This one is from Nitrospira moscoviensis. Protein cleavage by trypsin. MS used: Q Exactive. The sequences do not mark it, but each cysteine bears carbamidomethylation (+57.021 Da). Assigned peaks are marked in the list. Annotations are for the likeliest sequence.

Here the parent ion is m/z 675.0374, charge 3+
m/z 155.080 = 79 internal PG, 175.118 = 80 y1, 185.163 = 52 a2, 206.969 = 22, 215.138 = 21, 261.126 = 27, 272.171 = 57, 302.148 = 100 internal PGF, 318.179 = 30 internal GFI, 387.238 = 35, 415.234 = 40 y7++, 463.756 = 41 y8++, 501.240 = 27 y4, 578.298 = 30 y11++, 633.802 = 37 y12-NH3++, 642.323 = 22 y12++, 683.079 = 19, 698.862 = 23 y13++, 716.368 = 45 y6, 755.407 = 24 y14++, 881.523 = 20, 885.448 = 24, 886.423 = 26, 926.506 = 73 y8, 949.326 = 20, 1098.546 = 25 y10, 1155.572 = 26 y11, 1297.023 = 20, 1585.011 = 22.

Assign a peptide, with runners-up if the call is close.
1) IVPGFIIQGGDPLSKNPDR (almost certain, 99%)